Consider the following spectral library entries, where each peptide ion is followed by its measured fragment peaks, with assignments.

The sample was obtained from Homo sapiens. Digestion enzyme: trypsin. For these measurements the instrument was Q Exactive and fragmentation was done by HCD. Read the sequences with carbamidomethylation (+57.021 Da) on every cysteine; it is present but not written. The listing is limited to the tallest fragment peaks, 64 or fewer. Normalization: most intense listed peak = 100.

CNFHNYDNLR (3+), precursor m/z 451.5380
102.056 31.7
104.054 11.4
110.072 81.9 <imm. H>
112.087 11.2 <imm. R-NH3>
115.088 13.8
116.018 10.1
116.072 24.8
120.082 39.8 <imm. F>
127.088 16.0
129.104 98.4
130.067 13.0
130.088 14.4
133.044 28.5 <a1>
136.078 54.9 <imm. Y>
143.083 11.1
147.114 26.0
159.095 14.7
161.094 16.7
175.121 60.6 <y1>
187.110 11.8
189.090 19.7
198.089 10.1
211.887 10.6
228.144 11.1
240.139 12.4
257.146 100.0
282.670 13.5
284.138 9.6
285.143 14.7
291.675 36.1
304.168 27.2
305.671 53.0
318.658 12.3
319.174 21.3
354.201 11.5
362.210 25.6
390.214 36.7
402.251 18.6 <y3>
416.232 21.5
446.243 26.1
446.557 20.8
457.712 9.8 <y7-NH3²⁺>
466.226 14.9 <y7²⁺>
468.232 10.5
482.242 11.9
499.258 11.5 <y4-H2O>
503.300 10.4
513.286 11.1
517.277 29.2 <y4>
521.249 17.7
539.262 25.1
540.276 10.1
548.289 12.8
582.319 22.0
582.812 10.4
605.283 9.7
612.263 10.7
617.336 20.0
645.342 51.2
680.345 17.6 <y5>
742.387 16.1
794.380 24.4 <y6>
854.366 9.8
946.401 17.2
How sure: almost certain, 99%

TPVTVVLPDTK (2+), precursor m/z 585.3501
84.045 10.5
84.082 17.0 <imm. K-NH3>
86.097 70.8 <imm. L/I>
101.072 5.6
102.056 8.1
110.073 14.0
120.081 13.3
129.104 30.6 <y1-H2O>
130.087 8.9 <y1-NH3>
133.044 6.4
136.078 33.6
147.115 21.4 <y1>
155.084 7.1
169.136 36.0 <internal PV-CO>
171.115 49.0 <a2>
173.130 12.6 <internal VT-CO>
175.120 6.6
185.132 7.1
187.110 12.8
193.099 5.5
197.131 27.4 <internal PV>
199.110 55.9 <b2>
201.126 16.8 <internal VT>
213.090 6.5 <internal PD>
215.102 6.1
215.142 7.2
227.108 12.5
230.153 10.5 <y2-H2O>
248.164 69.0 <y2>
260.201 9.8
280.171 17.7 <b3-H2O>
298.180 41.4 <b3>
300.196 13.8 <internal VTV>
314.136 7.3 <internal PDT>
326.177 27.1 <internal LPD>
344.154 8.2
351.207 5.7
359.271 9.9
381.216 18.3 <b4-H2O>
397.249 7.8 <internal PVTV>
399.227 17.2 <b4>
413.286 6.5
439.260 10.5
442.237 9.6 <y4-H2O>
457.246 5.8
460.245 100.0 <y4>
480.291 15.3 <b5-H2O>
496.321 6.9 <internal PVTVV>
498.297 10.6 <b5>
525.823 8.0 <y10-H2O²⁺>
534.829 12.8 <y10²⁺>
573.329 30.3 <y5>
574.324 5.8
576.327 5.9
597.367 10.6 <b6>
609.395 5.5
672.401 45.6 <y6>
690.379 6.2
771.468 32.6 <y7>
772.459 9.4
803.431 6.3
854.513 8.0 <y8-H2O>
872.518 79.7 <y8>
971.586 29.6 <y9>
How sure: almost certain, 99%

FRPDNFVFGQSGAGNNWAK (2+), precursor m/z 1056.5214
147.115 26.6 <y1>
159.094 30.8 <imm. W>
204.088 13.6
218.153 36.7 <y2>
287.154 51.3 <b2-NH3>
304.179 38.2 <b2>
329.155 13.2
404.234 33.4 <y3>
423.267 22.8
516.262 81.0 <b4>
518.268 22.3 <y4>
536.352 13.4
617.303 13.5
630.301 18.0 <b5>
635.306 23.9
647.337 13.4
689.346 26.7 <y6>
760.382 21.5 <y7>
765.385 26.4
777.375 21.1 <b6>
798.380 34.9
817.389 22.9 <y8>
829.430 26.0
848.438 19.9
854.901 14.5 <b16²⁺>
855.390 17.1
876.449 60.8 <b7>
904.435 34.3 <y9>
905.405 23.4
911.436 15.3
942.511 14.3
947.943 16.3 <b17²⁺>
948.453 22.0 <b17²⁺+i>
995.493 15.0
1008.493 29.3
1009.464 13.9
1023.520 54.8 <b8>
1039.514 48.1
1047.495 39.0 <precursor-H2O²⁺>
1047.996 100.0 <precursor-NH3²⁺>
1067.598 19.5
1080.516 18.9 <b9>
1089.542 31.2
1090.508 21.4
1095.519 61.6
1208.612 80.5 <b10>
1209.592 43.1
1236.581 42.1 <y12>
1295.614 21.2 <b11>
1335.623 14.0 <y13>
1352.621 15.8 <b12>
1353.644 13.3
1395.667 13.1
1423.748 29.3
1424.597 25.4
1480.696 14.4 <b14>
1594.718 24.2 <b15>
1596.745 44.8 <y15>
1657.788 78.6
1708.756 38.0 <b16>
1808.802 27.6 <y17>
1809.833 23.1
1866.834 14.3
1895.863 15.5
How sure: almost certain, 99%